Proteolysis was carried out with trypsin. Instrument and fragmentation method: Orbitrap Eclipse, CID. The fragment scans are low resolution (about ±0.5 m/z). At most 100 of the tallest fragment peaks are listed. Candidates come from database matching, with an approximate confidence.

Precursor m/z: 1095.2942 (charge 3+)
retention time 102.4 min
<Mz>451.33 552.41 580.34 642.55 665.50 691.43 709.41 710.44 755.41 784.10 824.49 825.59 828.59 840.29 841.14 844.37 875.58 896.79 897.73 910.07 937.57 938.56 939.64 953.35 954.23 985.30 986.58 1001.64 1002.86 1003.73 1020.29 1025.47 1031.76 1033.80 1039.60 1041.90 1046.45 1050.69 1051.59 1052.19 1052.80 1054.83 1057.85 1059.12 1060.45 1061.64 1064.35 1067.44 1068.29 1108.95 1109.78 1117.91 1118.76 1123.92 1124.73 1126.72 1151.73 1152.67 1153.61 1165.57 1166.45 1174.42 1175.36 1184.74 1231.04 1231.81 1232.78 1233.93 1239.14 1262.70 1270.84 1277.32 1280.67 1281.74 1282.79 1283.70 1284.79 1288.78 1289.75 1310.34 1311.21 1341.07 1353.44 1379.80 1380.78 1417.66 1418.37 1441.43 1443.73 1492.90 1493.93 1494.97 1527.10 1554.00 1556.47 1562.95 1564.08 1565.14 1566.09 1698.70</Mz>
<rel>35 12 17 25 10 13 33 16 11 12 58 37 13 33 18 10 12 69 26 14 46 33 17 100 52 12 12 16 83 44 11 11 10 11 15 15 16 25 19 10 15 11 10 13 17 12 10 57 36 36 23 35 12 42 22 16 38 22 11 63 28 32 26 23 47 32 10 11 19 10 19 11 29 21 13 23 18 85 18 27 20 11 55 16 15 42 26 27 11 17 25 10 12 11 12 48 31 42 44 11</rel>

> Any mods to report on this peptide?
Yes. Reportable: a TMTpro tag on the N-terminus, carbamidomethylation on C5, a TMTpro tag on K6 and a TMTpro tag on K22.

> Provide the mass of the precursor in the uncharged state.
Mass (neutral) 3282.861 Da, computed as (m/z − 1.00728) × 3.

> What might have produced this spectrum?
(tmtpro)-VAESC(cam)K(tmtpro)PGAGLLLVETLLDEEK(tmtpro), almost certain, 99%

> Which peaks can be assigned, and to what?
451.33 -> y1, 580.34 -> y2, 642.55 -> b6(2+), 691.43 -> b4 or y3-H2O, 709.41 -> y3, 710.44 -> y3 M+1, 824.49 -> y4, 825.59 -> y4 M+1, 840.29 -> b11(2+), 896.79 -> b12(2+), 937.57 -> y5, 938.56 -> y5 M+1, 953.35 -> b13(2+), 1002.86 -> b14(2+), 1050.69 -> y6, 1051.59 -> y6 M+1, 1067.44 -> b15(2+), 1117.91 -> b16(2+), 1151.73 -> y7, 1152.67 -> y7 M+1, 1174.42 -> b17(2+), 1231.04 -> b18(2+), 1262.70 -> y8-H2O, 1280.67 -> y8, 1281.74 -> y8 M+1, 1283.70 -> b6, 1284.79 -> b6 M+1, 1341.07 -> y19(2+), 1379.80 -> y9, 1417.66 -> b21(2+), 1492.90 -> y10